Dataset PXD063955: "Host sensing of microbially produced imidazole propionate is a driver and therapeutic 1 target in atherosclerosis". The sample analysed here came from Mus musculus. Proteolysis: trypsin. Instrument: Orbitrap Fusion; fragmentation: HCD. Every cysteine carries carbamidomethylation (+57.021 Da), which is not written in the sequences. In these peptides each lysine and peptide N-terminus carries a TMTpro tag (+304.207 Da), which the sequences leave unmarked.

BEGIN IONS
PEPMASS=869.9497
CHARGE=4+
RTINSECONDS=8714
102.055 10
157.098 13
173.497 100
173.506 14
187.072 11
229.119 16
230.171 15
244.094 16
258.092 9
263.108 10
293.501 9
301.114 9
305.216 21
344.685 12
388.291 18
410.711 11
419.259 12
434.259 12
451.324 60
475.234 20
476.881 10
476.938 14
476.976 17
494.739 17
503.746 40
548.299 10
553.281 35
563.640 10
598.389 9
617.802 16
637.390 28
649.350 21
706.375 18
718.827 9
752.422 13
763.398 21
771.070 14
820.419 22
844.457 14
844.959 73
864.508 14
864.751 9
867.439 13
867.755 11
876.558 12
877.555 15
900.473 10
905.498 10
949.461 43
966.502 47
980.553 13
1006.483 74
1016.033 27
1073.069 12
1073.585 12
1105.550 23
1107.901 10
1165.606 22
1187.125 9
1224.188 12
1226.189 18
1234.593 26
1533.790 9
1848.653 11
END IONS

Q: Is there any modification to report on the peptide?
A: No, none.

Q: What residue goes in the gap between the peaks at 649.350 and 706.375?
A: Taking the difference yields 57.025, in agreement with glycine (G), residue mass 57.021.

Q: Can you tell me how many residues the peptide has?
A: The peptide has 24 residues.

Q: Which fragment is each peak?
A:
451.324,y1
637.390,y3
752.422,y4
867.439,y5
476.938,y7+++
844.959,y9++
563.640,y9+++
966.502,y11++
1016.033,y12++
419.259,b1
548.299,b2
649.350,b3
706.375,b4
763.398,b5
820.419,b6
949.461,b7
1006.483,b8
1105.550,b9
1234.593,b10
900.473,y10-H2O++
157.098,internal GV
187.072,internal GE
229.119,internal VE
244.094,internal NE
301.114,internal GGGE
102.055,imm E
305.216,whole tag

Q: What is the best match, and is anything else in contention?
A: NETGGGEGVEVLVNEPYEKDDGEK (near certain, 99%)

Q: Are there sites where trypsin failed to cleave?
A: Missed cleavage count: 1; located after K19.

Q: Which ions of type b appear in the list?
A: b1, b2, b3, b4, b5, b6, b7, b8, b9 and b10.

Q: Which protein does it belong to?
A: Phosphatidylinositol transfer protein alpha isoform (Pitpna, P53810), residues 32 to 55.

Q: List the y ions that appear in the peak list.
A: y1, y3, y4, y5, y7, y9, y11 and y12.